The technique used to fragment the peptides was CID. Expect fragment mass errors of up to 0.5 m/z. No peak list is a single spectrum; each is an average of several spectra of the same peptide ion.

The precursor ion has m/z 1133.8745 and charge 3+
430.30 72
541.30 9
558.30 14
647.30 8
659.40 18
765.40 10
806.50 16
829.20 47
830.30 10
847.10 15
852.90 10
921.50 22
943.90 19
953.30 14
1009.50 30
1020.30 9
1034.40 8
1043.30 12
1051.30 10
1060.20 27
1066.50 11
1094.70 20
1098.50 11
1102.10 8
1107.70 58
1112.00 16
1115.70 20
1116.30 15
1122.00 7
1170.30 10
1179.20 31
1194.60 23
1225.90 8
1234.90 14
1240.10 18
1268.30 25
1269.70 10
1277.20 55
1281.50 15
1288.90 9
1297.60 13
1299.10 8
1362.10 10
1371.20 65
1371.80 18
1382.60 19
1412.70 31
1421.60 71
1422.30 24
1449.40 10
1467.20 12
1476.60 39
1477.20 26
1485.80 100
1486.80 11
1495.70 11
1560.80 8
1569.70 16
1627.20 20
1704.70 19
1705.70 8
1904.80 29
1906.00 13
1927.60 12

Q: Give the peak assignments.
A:
- y_4, 430.30
- y_5, 558.30
- y_6, 659.40
- y_7, 806.50
- y_8, 921.50
- y_9, 1034.40
- y_10, 1194.60
- y_11, 1281.50
- y_12, 1382.60
- y_13, 1495.70
- y_20²⁺, 1179.20
- y_22²⁺, 1277.20
- y_26²⁺, 1449.40
- b_6, 647.30
- b_15, 1704.70
- b_15²⁺, 852.90
- b_17, 1904.80
- b_17²⁺, 953.30
- b_19²⁺, 1060.20
- b_22²⁺, 1240.10
- b_23²⁺, 1297.60
- b_24²⁺, 1371.20
- b_25²⁺, 1421.60
- b_26²⁺, 1485.80
- b_28²⁺, 1569.70
- b_29²⁺, 1627.20
- y_5-NH3, 541.30
- y_20-H2O²⁺, 1170.30
- y_22-H2O²⁺, 1268.30
- b_19-H2O²⁺, 1051.30
- b_20-H2O²⁺, 1094.70
- b_23-H2O²⁺, 1288.90
- b_25-H2O²⁺, 1412.70
- b_26-H2O²⁺, 1476.60
- b_28-H2O²⁺, 1560.80
- b_18²⁺ or y_27³⁺, 1009.50
- b_15 isotope, 1705.70
- b_17 isotope, 1906.00

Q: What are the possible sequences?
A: Q[Gln->pyro-Glu]YVEGSSIPVPTHYYSIITSC[Carbamidomethyl]LDFTQPADK - 0.99

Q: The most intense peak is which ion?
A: The m/z 1485.80 peak is b_26²⁺, meaning the first 26 residues (QYVEGSSIPVPTHYYSIITSCLDFTQ), charge 2+.

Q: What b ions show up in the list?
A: b6, b15, b17, b19, b22, b23, b24, b25, b26, b28 and b29.